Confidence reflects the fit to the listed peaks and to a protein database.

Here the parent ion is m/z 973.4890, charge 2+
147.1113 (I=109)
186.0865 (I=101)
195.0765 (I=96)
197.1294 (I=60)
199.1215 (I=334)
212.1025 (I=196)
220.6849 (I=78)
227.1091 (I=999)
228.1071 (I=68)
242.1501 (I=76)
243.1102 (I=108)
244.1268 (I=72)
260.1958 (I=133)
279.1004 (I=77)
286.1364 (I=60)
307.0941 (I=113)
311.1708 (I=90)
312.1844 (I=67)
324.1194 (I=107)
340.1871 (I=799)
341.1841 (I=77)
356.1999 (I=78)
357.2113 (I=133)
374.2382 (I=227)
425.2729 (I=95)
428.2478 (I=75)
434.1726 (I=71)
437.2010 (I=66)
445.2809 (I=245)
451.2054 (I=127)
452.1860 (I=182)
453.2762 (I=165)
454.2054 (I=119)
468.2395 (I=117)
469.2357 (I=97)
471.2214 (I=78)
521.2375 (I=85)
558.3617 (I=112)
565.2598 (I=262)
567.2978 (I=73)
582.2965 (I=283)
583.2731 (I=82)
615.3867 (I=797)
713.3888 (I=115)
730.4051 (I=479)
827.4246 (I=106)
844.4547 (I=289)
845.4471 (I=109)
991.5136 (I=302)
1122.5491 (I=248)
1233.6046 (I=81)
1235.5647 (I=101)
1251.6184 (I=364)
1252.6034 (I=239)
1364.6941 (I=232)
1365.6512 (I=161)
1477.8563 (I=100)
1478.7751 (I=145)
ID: GANPELIEMFNN(+0.98)GLANLK
Confidence: confident
Modified residues: deamidation on N12 | Elemental formula: C85H136N22O28S | Calculated monoisotopic mass: 1944.9615 Da | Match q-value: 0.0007 | Protein match: Amino acid ABC transporter, amino acid-binding protein/permease protein (SP_1241, A0A0H2UQ91) | Location: 456-473 | Organism: Streptococcus pneumoniae | Order not shown by the fragments: G1-N3, P4-L6
Peak labels: int PEL at 340.1871, y6 at 615.3867, y7 at 730.4051, y11 at 1251.6184, y9 at 991.5136, y8 at 844.4547, b6 at 582.2965, b6-NH3 at 565.2598, y10 at 1122.5491, y4 at 445.2809, y12 at 1364.6941, y3 at 374.2382, int NP at 212.1025, b5-NH3 at 452.1860, y2 at 260.1958, y3-NH3 at 357.2113, y7-NH3 at 713.3888, y5 at 558.3617, y1 at 147.1113, b3 at 243.1102, y8-NH3 at 827.4246, int AN at 186.0865, y11-H2O at 1233.6046, int GLA at 242.1501, y4-NH3 at 428.2478

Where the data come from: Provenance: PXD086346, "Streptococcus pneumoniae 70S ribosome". The sample under study is from Streptococcus pneumoniae TIGR4. Sample details: strain: TIGR4; material: purified 70S ribosome; genotype: wild type; extract: in-gel trypsin digest, three gel slices. The protease here was trypsin. The spectra were recorded on Q Exactive HF.